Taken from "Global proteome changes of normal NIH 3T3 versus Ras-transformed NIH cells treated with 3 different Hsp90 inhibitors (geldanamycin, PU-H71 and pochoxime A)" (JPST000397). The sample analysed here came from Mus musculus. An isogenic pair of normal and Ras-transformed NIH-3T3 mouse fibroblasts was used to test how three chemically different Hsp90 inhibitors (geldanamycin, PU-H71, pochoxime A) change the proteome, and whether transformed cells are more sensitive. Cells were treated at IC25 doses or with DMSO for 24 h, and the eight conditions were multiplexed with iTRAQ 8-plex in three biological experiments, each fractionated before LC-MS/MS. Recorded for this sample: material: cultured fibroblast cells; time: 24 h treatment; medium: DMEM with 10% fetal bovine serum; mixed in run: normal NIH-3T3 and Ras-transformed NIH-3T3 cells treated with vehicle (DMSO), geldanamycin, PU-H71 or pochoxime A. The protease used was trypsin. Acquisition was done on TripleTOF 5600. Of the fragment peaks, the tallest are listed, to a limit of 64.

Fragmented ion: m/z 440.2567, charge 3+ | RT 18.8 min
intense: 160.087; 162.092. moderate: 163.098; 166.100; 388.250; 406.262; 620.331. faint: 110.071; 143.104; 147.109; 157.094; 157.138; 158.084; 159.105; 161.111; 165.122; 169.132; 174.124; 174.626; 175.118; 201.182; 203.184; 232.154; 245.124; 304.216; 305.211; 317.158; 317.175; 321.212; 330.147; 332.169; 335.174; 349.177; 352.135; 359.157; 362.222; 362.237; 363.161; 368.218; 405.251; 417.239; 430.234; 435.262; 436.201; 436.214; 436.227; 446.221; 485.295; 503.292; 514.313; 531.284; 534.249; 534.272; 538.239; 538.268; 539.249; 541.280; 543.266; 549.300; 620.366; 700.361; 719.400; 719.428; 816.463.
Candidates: {"(itraq8)-TPPVALSSSR": "99%"}
PTMs: an iTRAQ 8-plex tag on the N-terminus
Chemical formula: C50[13C]7H99N16[15N]O18
Calculated mass: 1317.7559 Da
Mass error: -5.8 ppm
Intensity explained: 21%
Backbone bonds with an ion: 8 of 9
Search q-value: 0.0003
Source protein: Serine/arginine repetitive matrix protein 2 (Srrm2, Q8BTI8)
Protein's organism: Mus musculus
Observed mass: 1317.748 Da
Labelled peaks: 175.118 -> y_1; 245.124 -> y_2-NH3; 305.211 -> whole tag; 349.177 -> y_3; 406.262 -> b_1; 436.214 -> y_4; 485.295 -> b_2-H2O; 531.284 -> y_5-H2O; 549.300 -> y_5; 620.331 -> y_6; 719.400 -> y_7; 816.463 -> y_8